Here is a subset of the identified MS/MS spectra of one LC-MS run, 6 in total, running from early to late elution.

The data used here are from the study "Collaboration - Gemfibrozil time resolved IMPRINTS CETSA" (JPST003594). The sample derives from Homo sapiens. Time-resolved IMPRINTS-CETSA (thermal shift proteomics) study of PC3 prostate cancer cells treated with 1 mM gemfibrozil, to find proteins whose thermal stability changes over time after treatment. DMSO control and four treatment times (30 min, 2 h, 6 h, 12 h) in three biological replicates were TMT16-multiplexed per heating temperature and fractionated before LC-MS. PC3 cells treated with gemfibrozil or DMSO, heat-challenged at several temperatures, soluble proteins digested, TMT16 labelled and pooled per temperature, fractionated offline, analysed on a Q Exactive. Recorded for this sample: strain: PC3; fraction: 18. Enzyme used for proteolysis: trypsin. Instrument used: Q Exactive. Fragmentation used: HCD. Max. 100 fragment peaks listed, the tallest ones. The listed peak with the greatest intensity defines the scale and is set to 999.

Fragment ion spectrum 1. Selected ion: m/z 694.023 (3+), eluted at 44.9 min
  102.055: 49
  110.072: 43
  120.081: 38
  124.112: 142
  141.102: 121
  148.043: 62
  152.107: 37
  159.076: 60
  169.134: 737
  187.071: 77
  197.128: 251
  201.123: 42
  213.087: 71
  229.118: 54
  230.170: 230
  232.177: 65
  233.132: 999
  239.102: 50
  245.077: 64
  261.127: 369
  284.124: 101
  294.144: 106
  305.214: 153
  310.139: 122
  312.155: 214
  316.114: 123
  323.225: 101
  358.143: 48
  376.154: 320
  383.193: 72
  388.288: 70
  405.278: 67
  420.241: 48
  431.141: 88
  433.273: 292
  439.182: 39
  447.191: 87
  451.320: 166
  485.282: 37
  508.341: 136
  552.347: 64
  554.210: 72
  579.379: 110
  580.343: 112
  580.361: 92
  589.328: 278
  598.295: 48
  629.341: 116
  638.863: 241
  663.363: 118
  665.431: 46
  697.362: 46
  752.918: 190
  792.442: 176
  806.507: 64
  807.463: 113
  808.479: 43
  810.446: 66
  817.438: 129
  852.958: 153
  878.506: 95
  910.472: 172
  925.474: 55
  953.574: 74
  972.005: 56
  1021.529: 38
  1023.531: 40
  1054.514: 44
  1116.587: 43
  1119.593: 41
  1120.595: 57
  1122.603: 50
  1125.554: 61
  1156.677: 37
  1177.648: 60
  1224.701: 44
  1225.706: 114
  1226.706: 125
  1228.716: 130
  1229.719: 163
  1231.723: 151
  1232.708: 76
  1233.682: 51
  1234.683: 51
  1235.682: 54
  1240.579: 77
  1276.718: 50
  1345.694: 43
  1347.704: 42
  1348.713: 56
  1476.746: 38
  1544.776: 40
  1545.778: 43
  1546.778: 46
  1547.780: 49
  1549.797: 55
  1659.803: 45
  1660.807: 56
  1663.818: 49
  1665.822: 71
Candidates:
1) M(ox)LDAEDIVGTARPDEK(tmtpro) (99%)
Ions assigned:
451.320,y1
580.361,y2
792.442,y4
1177.648,y8
589.328,y8++
1276.718,y9
638.863,y9++
752.918,y11++
817.438,y12++
852.958,y13++
910.472,y14++
261.127,b2
376.154,b3
447.191,b4
197.128,b2-CH4SO
312.155,b3-CH4SO
358.143,b3-H2O
383.193,b4-CH4SO
233.132,a2
316.114,internal-DAE
431.141,internal-DAED
102.055,imm. E
305.214,intact tag

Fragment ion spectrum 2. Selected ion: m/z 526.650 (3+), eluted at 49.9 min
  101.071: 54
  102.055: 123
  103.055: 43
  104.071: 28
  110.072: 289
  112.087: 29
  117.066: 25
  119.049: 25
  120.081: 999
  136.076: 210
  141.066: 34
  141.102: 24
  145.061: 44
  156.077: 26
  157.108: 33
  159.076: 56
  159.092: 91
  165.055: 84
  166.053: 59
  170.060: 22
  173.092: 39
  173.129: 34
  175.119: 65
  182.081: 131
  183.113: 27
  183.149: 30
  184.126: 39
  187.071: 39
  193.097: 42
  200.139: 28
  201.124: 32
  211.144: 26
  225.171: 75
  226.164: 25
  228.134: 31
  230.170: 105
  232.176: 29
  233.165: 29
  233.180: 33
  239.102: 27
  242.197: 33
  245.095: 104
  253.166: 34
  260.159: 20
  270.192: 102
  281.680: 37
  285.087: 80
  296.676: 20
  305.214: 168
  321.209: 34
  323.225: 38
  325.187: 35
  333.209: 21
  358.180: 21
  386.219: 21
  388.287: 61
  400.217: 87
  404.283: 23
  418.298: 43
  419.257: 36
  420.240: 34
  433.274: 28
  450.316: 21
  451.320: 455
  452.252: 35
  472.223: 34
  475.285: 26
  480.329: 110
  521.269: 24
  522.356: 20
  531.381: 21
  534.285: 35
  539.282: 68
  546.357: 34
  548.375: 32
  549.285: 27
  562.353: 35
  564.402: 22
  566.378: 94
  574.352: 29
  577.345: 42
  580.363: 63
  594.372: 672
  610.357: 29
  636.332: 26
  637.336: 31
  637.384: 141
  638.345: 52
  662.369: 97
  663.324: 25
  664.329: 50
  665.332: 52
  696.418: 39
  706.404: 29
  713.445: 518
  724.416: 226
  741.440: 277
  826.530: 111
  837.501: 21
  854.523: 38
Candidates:
1) RLPLNFLSGEK(tmtpro) (99%)
Ions assigned:
451.320,y1
226.164,y1++
580.363,y2
637.384,y3
724.416,y4
837.501,y5
419.257,y5++
270.192,b2
184.126,b3++
480.329,b4
594.372,b5
741.440,b6
854.523,b7
562.353,y2-H2O
281.680,y2-H2O++
706.404,y4-H2O
253.166,b2-NH3
175.119,b3-H2O++
577.345,b5-NH3
242.197,a2
566.378,a5
713.445,a6
826.530,a7
117.066,internal-SG-CO
145.061,internal-SG
159.076,internal-GE-CO
173.129,internal-LS-CO
183.113,internal-LS-H2O
183.149,internal-LP-CO
187.071,internal-GE
200.139,internal-LN-CO
201.124,internal-LS
211.144,internal-LP
228.134,internal-LN
325.187,internal-PLN
102.055,imm. E
112.087,imm. R-NH3
120.081,imm. F
305.214,intact tag

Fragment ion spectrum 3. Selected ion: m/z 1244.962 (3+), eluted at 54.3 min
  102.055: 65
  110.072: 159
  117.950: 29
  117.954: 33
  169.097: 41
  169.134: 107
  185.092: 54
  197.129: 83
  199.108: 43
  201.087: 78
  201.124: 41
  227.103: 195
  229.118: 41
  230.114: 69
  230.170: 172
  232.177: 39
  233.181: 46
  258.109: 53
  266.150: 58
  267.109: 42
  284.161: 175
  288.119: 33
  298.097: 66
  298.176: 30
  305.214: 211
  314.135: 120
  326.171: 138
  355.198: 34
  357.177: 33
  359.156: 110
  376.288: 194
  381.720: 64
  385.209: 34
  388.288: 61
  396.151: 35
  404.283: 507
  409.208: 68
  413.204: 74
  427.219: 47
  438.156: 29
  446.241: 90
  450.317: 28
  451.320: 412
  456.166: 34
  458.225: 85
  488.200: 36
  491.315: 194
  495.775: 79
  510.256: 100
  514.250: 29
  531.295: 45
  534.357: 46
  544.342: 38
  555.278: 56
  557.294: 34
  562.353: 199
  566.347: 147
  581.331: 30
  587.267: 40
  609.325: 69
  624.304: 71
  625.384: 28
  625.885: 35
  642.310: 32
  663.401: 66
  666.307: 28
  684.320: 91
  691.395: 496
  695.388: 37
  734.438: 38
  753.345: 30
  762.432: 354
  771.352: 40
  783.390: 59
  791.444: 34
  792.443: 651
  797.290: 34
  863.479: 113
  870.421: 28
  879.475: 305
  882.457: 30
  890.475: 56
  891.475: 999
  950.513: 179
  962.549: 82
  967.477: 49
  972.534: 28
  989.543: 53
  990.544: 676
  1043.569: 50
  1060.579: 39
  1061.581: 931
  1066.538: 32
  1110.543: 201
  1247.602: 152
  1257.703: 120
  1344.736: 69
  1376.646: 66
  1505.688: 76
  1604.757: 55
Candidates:
1) (tmtpro)-VSAEAEVAPVSPEVTQEVVEEHC(cam)ASPEDK(tmtpro) selected as M+2 (99%)
Ions assigned:
451.320,y1
566.347,y2
695.388,y3
792.443,y4
879.475,y5
950.513,y6
1110.543,y7
1247.602,y8
624.304,y8++
1376.646,y9
1505.688,y10
753.345,y10++
1604.757,y11
404.283,b1
491.315,b2
562.353,b3
691.395,b4
762.432,b5
891.475,b6
990.544,b7
1061.581,b8
1257.703,b10
1344.736,b11
544.342,b3-H2O
972.534,b7-H2O
1043.569,b8-H2O
376.288,a1
534.357,a3
663.401,a4
734.438,a5
863.479,a6
962.549,a7
169.097,internal-AP
169.134,internal-PV-CO
185.092,internal-SP
197.129,internal-PV
199.108,internal-PE-CO
201.087,internal-AE
201.124,internal-VT
227.103,internal-PE
229.118,internal-EV
230.114,internal-TQ
258.109,internal-QE
266.150,internal-PVS-H2O
267.109,internal-EH
284.161,internal-PVS
288.119,internal-SAE
298.097,internal-HC(cam)
314.135,internal-SPE
326.171,internal-PEV
355.198,internal-APVS
357.177,internal-QEV
359.156,internal-TQE
396.151,internal-EEH
413.204,internal-VSPE
427.219,internal-PEVT
456.166,internal-HC(cam)AS
458.225,internal-EVTQ
510.256,internal-PVSPE
555.278,internal-PEVTQ
609.325,internal-PVSPEV
684.320,internal-PEVTQE
102.055,imm. E
110.072,imm. H
305.214,intact tag

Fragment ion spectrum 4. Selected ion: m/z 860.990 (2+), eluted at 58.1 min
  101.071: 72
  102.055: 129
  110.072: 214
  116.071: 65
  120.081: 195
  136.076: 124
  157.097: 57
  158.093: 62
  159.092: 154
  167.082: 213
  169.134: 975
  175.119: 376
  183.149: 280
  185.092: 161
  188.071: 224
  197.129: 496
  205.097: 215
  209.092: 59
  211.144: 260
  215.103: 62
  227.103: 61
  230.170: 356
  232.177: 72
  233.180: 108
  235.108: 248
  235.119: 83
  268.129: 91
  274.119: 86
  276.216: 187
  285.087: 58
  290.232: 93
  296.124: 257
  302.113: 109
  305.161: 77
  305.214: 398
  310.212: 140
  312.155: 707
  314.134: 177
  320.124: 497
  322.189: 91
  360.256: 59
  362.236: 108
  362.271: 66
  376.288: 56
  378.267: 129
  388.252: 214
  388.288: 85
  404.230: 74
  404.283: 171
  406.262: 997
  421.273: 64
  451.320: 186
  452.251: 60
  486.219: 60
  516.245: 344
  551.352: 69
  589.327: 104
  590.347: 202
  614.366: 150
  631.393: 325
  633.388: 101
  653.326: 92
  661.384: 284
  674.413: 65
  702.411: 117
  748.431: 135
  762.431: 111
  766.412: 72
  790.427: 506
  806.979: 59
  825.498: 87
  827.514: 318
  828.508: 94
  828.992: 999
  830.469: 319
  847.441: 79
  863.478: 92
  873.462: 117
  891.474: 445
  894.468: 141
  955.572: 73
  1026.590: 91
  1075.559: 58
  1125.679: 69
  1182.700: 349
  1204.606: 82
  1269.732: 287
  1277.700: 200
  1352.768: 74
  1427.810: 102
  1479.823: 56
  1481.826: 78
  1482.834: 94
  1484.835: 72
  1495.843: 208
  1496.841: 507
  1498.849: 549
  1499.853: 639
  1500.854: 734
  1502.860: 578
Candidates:
1) (tmtpro)-M(ox)SGGLQPVPIVFR (90%)
Ions assigned:
175.119,y1
322.189,y2
631.393,y5
827.514,y7
955.572,y8
1125.679,y10
1182.700,y11
1269.732,y12
452.251,b1
653.326,b4
766.412,b5
894.468,b6
158.093,y1-NH3
305.161,y2-NH3
404.230,y3-NH3
614.366,y5-NH3
589.327,b4-CH4SO
702.411,b5-CH4SO
830.469,b6-CH4SO
1026.590,b8-CH4SO
828.992,parent-CH4SO++
101.071,imm. Q
120.081,imm. F
305.214,intact tag

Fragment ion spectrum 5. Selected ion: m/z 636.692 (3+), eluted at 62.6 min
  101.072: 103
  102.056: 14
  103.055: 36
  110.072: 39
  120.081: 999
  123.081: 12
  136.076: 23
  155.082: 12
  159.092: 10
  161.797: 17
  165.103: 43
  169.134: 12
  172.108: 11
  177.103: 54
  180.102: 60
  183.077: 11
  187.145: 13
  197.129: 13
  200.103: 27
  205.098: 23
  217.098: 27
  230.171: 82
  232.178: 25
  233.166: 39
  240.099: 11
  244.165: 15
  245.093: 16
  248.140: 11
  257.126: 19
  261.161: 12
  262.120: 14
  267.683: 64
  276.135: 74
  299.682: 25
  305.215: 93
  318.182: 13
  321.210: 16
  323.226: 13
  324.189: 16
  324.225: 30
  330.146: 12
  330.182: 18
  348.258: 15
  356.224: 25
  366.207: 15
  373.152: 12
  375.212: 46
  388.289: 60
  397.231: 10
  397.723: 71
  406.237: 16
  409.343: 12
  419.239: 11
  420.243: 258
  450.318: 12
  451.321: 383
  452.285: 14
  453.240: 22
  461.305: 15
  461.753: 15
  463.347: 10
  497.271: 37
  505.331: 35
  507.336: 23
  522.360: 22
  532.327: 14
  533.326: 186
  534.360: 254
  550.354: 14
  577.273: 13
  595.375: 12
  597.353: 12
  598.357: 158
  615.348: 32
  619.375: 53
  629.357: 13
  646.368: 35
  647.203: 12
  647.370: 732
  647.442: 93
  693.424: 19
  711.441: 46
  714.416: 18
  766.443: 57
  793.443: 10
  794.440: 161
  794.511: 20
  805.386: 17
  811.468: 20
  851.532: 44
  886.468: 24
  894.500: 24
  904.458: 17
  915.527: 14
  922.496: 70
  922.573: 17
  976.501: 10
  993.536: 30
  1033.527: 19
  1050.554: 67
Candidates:
1) (tmtpro)-DLNFQAGFLM(ox)K(tmtpro) (99%)
Ions assigned:
451.321,y1
598.357,y2
299.682,y2++
711.441,y3
356.224,y3++
915.527,y5
420.243,b1
533.326,b2
647.370,b3
794.440,b4
922.496,b5
993.536,b6
1050.554,b7
534.360,y2-CH4SO
267.683,y2-CH4SO++
647.442,y3-CH4SO
324.225,y3-CH4SO++
794.511,y4-CH4SO
851.532,y5-CH4SO
922.573,y6-CH4SO
629.357,b3-H2O
976.501,b6-NH3
1033.527,b7-NH3
505.331,a2
619.375,a3
766.443,a4
894.500,a5
172.108,internal-QA-CO
177.103,internal-GF-CO
200.103,internal-QA
205.098,internal-GF
233.166,internal-FL-CO
248.140,internal-FQ-CO
257.126,internal-QAG
261.161,internal-FL
262.120,internal-NF
276.135,internal-FQ
318.182,internal-GFL
101.072,imm. Q
120.081,imm. F
305.215,intact tag

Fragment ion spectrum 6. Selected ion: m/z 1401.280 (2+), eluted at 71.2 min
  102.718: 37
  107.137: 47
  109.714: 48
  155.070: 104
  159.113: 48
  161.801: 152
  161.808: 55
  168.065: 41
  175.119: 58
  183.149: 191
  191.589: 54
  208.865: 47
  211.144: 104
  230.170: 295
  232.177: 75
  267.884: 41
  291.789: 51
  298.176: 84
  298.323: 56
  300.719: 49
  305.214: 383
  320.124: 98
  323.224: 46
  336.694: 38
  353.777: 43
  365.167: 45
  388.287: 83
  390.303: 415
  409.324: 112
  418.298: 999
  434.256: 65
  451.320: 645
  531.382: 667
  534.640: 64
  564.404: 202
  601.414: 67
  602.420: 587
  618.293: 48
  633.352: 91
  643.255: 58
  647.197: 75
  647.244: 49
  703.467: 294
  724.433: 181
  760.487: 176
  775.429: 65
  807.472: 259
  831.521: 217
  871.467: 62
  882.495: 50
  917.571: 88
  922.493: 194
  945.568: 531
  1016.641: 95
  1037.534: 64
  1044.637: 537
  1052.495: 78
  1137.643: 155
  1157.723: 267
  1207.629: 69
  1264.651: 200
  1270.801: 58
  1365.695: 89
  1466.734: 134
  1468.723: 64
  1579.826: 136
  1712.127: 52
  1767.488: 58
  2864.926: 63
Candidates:
1) (tmtpro)-ILATGANVILTTGGIDDM(ox)C(cam)LK(tmtpro) selected as M+1 (99%)
Ions assigned:
451.320,y1
564.404,y2
724.433,y3
871.467,y4
418.298,b1
531.382,b2
602.420,b3
703.467,b4
760.487,b5
831.521,b6
945.568,b7
1044.637,b8
1157.723,b9
1270.801,b10
807.472,y4-CH4SO
922.493,y5-CH4SO
1207.629,y8-CH4SO
1264.651,y9-CH4SO
1365.695,y10-CH4SO
1579.826,y12-CH4SO
390.303,a1
917.571,a7
1016.641,a8
305.214,intact tag